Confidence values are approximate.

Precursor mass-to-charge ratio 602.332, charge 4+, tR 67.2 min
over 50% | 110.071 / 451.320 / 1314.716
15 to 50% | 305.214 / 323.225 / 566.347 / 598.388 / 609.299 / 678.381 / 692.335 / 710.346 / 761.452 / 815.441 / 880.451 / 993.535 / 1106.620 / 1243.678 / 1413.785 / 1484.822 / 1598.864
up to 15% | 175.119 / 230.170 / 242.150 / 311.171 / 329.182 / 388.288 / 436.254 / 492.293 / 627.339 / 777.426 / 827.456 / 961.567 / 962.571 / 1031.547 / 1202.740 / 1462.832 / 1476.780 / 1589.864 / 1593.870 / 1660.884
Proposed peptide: [TMTpro]-SC[Carbamidomethyl]GTIGLIHAVANNQDK[TMTpro]
Estimated confidence: 99%
Not ruled out: nothing close
PTMs: a TMTpro tag on the N-terminus, carbamidomethylation on C2 and a TMTpro tag on K17; Molecular formula: C90[13C]14H174N26[15N]4O32S; Bonds covered: 12 of 16; Protein's organism: Rattus norvegicus; Neutral mass: 2405.299 Da; Specificity: one end was not made by the enzyme
Labelled peaks:
* 110.071 = immonium H
* 451.320 = y1
* 1314.716 = b10
* 566.347 = y2
* 710.346 = b4
* 1243.678 = b9
* 1106.620 = b8
* 880.451 = b6
* 993.535 = b7
* 1413.785 = b11
* 305.214 = intact tag
* 1598.864 = b13
* 692.335 = b4-H2O
* 1484.822 = b12
* 609.299 = b3
* 242.150 = AVA internal
* 329.182 = GTIG internal

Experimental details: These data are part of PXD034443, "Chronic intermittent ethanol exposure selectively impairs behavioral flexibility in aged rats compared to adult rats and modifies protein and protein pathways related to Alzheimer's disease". The sample originates from Rattus norvegicus. Experimental condition: material: hippocampus; time: young adult (8 weeks old at start); tmt mix: ethanol gavage and water gavage rats; fraction: 9. The protease here was trypsin. The peptides were measured on Q Exactive HF.